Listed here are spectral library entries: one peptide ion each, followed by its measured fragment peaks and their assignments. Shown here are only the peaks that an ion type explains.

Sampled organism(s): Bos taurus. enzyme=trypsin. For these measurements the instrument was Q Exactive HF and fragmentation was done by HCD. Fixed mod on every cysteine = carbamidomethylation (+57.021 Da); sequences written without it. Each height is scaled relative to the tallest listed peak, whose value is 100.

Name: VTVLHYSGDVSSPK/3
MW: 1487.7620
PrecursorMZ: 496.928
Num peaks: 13
147.112 74 y1
173.128 73 a2
183.112 25 b2-H2O
201.123 90 b2
244.166 59 y2
350.218 31 internal VLH
538.753 83 y10^2
595.298 29 y11^2
644.827 32 y12^2
689.355 32 y7
695.350 100 y13^2
776.377 76 y8
939.446 88 y9
How sure: 0.99

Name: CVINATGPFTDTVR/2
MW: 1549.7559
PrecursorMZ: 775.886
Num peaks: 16
175.119 13 y1
228.136 9 internal IN
232.112 100 a2
260.107 94 b2
373.191 22 b3
375.235 12 y3
487.232 8 b4
558.268 12 b5
835.434 34 y7
892.455 77 y8
993.501 54 y9
1064.540 33 y10
1160.565 7 y11-H2O
1178.583 70 y11
1274.638 8 y12-NH3
1291.667 44 y12
How sure: 0.99

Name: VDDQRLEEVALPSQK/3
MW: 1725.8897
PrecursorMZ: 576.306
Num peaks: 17
147.113 22 y1
187.107 27 a2
215.102 23 b2
258.144 11 y2-NH3
275.172 9 y2
313.153 9 internal PSQ
330.126 14 b3
362.202 10 y3
459.256 100 y4
493.233 14 b8^2
572.340 23 y5
643.382 45 y6
699.390 24 y12^2
756.911 31 y13^2
814.419 50 y14^2
985.457 43 b8
1155.559 17 b10
How sure: 0.99

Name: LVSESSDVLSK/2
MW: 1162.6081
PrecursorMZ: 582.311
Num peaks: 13
147.113 7 y1
185.165 85 a2
213.159 28 b2
234.144 5 y2
347.230 11 y3
446.300 5 y4
648.355 7 y6
700.319 6 b7-H2O
735.384 26 y7
864.424 14 y8
933.438 6 y9-H2O
951.463 100 y9
1050.532 6 y10
How sure: 0.99

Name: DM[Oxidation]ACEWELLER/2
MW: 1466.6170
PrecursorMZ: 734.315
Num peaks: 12
175.120 34 y1
199.071 29 b2-CH4SO
263.070 96 b2
304.162 45 y2
334.109 32 b3
417.247 28 y3
530.331 25 y4
659.367 30 y5
845.451 67 y6
974.489 72 y7
1134.528 68 y8
1205.558 100 y9
How sure: 0.99